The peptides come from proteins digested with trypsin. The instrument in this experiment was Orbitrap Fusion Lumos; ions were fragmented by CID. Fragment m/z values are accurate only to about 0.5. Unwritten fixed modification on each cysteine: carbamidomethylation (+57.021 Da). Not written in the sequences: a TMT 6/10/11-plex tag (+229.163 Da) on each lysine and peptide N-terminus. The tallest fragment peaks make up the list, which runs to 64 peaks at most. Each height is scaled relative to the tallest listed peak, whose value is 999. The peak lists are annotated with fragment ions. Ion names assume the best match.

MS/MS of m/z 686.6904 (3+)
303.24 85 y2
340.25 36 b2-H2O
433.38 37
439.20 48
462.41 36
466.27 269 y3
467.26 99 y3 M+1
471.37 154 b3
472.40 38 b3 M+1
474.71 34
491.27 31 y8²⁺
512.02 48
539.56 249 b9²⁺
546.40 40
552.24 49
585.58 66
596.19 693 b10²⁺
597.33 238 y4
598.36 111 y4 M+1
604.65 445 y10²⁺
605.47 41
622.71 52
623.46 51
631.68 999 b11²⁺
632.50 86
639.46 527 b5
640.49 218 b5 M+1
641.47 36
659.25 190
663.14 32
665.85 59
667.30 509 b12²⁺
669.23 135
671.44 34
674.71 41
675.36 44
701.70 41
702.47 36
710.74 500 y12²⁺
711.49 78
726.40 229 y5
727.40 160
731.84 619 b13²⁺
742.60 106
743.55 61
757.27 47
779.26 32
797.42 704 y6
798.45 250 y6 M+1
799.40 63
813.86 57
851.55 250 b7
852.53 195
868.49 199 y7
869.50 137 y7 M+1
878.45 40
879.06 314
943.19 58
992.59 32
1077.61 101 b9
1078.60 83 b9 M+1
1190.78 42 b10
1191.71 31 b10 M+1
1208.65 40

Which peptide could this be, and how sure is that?
GALPAPDPELAAEMYQR, 99%

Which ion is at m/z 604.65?
Assignment for m/z 604.65: y10²⁺, i.e. the last 10 residues (PELAAEMYQR), charge 2+.

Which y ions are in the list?
y2, y3, y4, y5, y6, y7, y8, y10 and y12.

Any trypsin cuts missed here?
Missed sites: 0.